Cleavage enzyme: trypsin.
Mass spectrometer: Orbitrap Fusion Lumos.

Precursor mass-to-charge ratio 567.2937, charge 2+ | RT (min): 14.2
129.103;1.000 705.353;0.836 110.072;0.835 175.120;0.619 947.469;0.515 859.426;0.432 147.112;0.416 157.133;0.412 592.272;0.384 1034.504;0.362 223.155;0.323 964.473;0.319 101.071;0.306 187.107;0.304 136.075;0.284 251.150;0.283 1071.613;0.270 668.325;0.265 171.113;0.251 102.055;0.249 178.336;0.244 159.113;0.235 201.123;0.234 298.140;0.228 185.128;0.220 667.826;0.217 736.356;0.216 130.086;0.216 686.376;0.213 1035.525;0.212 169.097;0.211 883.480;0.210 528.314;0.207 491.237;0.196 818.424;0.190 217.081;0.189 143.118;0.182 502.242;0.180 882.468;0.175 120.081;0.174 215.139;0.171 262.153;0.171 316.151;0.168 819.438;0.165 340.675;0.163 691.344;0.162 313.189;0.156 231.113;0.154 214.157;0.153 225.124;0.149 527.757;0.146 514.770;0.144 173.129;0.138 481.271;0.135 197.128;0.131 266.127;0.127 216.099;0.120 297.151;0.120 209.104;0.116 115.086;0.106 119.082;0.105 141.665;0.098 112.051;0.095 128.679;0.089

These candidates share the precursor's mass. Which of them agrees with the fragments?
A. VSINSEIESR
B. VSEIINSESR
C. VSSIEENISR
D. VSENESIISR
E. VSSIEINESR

Option B.

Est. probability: 99%
Peak labels: y6+ at 705.353, y1+ at 175.120, y8+ at 947.469, y5+ at 592.272, y9+ at 1034.504, b2+ at 187.107, Imm-E at 102.055, a2+ at 159.113, b3-H2O+ at 298.140, b2-H2O+ at 169.097, y7+ at 818.424, y2+ at 262.153, b3+ at 316.151